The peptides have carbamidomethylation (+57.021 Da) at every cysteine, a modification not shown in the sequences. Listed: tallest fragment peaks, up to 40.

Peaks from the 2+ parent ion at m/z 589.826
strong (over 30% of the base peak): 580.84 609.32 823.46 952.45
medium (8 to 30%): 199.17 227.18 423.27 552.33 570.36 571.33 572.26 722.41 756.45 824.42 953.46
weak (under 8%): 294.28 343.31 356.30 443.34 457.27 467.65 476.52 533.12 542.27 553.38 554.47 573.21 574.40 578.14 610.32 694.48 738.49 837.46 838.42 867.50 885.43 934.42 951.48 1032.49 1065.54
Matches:
- LLETLWEFK: 0.99
PTMs: none
Elemental formula: C58H87N11O15
Calculated mass: 1177.6383 Da
Share of listed intensity explained: 83%
Precursor neutral mass: 1177.637 Da
Order not shown by the fragments: none
Peak identities: 294.28: y2, 423.27: y3, 609.32: y4, 722.41: y5, 823.46: y6, 952.45: y7, 1065.54: y8, 227.18: b2, 356.30: b3, 457.27: b4, 570.36: b5, 756.45: b6, 885.43: b7, 1032.49: b8, 934.42: y7-H2O, 552.33: b5-H2O, 738.49: b6-H2O, 867.50: b7-H2O, 199.17: a2, 542.27: a5, 580.84: prec-H2O++, 610.32: y4 iso1, 824.42: y6 iso1, 953.46: y7 iso1

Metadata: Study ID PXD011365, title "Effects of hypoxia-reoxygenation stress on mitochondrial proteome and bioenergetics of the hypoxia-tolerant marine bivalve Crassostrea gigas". The sample derives from Magallana gigas. Sample conditions: material: gill mitochondria; extract: phosphoprotein-enriched mitochondrial proteins. The peptides result from digestion with trypsin. Fragment m/z values are accurate only to about 0.5.